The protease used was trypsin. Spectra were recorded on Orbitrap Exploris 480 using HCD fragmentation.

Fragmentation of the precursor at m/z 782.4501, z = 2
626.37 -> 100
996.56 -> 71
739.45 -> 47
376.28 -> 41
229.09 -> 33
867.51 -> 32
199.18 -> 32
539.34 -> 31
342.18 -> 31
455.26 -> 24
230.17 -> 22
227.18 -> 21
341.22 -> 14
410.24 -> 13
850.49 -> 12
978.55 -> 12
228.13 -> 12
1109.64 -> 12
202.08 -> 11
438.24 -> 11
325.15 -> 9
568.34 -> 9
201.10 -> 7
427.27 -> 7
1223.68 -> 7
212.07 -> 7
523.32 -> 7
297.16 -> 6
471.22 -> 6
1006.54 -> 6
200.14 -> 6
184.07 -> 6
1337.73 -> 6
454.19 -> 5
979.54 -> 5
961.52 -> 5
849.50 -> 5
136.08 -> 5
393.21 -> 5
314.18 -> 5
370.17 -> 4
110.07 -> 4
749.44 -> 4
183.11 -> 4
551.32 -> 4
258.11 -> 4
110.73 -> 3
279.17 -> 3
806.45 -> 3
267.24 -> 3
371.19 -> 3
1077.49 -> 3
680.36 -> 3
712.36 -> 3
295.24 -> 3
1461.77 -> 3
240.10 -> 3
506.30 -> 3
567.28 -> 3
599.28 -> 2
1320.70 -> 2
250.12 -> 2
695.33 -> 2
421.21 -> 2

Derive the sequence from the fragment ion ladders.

For the precursor at m/z 782.4501 in charge state 2+, the neutral mass is 1562.886 Da.

With water plus a proton (19.018) as the starting point, the y ladder from the C-terminus reads:
y1 376.28: +357.26 = K(+229.16)
y2 539.34: +163.06 = Y
y3 626.37: +87.03 = S
y4 739.45: +113.08 = L/I
y5 867.51: +128.06 = Q
y6 996.56: +129.05 = E
y7 1109.64: +113.08 = L/I
y8 1223.68: +114.04 = N
y9 1337.73: +114.05 = N
From the final y ion to the full peptide (MH+): 226.16 = perhaps L/I + L/I

b-ion ladder, read starting at the N-terminus, from a single proton (1.007):
b2 227.18: +226.17 = perhaps L/I + L/I
b3 341.22: +114.04 = N
b4 455.26: +114.04 = N
b5 568.34: +113.08 = L/I

Partial sequence: <226.17>NNLEQLSYK(+229.16). L = Leu or Ile.

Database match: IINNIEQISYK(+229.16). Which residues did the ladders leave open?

226.17 Da is II, whose residues add up to 226.168.
Whole peptide: calculated 1562.887 Da, measured 1562.886.

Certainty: 99%
Identified fragments: imm Y (136.08), a2 (199.18), int IN-28 (200.14), int NN-28 (201.10), b2 (227.18), int IN (228.13), int NN (229.09), cleaved tag (230.17), int EQ-18 (240.10), int EQ (258.11), b3 (341.22), int INN (342.18), int IEQ (371.19), y1 (376.28), a4 (427.27), b4-17 (438.24), b4 (455.26), int NNIE (471.22), y2 (539.34), b5-17 (551.32), b5 (568.34), y3 (626.37), b6-17 (680.36), y4 (739.45), y5-18 (849.50), y5-17 (850.49), y5 (867.51), y6-18 (978.55), y6-17 (979.54), y6 (996.56), y7 (1109.64), y8 (1223.68), y9-17 (1320.70), y9 (1337.73)